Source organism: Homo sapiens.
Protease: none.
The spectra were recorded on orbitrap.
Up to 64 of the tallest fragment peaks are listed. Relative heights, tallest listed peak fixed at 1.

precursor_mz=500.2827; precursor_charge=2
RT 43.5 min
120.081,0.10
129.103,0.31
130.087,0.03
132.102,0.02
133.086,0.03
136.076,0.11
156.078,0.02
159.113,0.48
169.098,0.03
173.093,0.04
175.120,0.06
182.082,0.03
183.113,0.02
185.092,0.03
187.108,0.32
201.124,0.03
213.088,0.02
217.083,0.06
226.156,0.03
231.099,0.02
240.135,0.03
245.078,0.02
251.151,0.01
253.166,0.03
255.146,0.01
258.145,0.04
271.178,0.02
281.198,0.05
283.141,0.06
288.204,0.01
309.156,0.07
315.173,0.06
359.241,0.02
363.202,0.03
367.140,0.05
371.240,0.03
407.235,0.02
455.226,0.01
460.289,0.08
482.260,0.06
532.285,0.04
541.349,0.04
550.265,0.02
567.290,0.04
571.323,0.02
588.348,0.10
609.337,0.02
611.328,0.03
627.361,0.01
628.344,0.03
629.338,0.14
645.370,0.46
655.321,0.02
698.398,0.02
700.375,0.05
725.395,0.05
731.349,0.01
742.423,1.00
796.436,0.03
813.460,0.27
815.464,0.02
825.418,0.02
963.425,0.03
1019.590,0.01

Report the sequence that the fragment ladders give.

Precursor record: m/z 500.2827 | charge 2+ | neutral mass 998.551 Da.

y ions in order from the C-terminus, measured from water plus a proton (19.018):
y1 132.102: +113.084 = L/I
y2 288.204: +156.102 = R
y3 359.241: +71.037 = A
y4 460.289: +101.048 = T
y5 588.348: +128.059 = Q
y6 645.370: +57.022 = G
y7 742.423: +97.053 = P
y8 813.460: +71.037 = A
Taking the last y ion from MH+ leaves 186.10 = a gap (could be W, or S + V, in either order)

The b ions, taken from the N-terminus, build up from a proton (1.007):
b2 187.108: +186.101 = a gap (could be S + V, in either order)
b3 258.145: +71.037 = A

Result: <gap 186.101>APGQTARL, incomplete where a mass is shown. I and L are not distinguished.

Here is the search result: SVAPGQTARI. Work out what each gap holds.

Gap 186.101 -> SV (186.100)
Peptide mass: 998.551 Da (calculated).

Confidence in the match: 0.99
Fragment matches:
132.102,y1
159.113,a2
169.098,b2-H2O
173.093,internal TA
187.108,b2
240.135,b3-H2O
258.145,b3
271.178,y2-NH3
283.141,internal PGQ
288.204,y2
359.241,y3
363.202,y7-NH3²⁺
407.235,y8²⁺
455.226,internal PGQTA
460.289,y4
571.323,y5-NH3
588.348,y5
611.328,internal PGQTAR
627.361,y6-H2O
628.344,y6-NH3
645.370,y6
725.395,y7-NH3
742.423,y7
796.436,y8-NH3
813.460,y8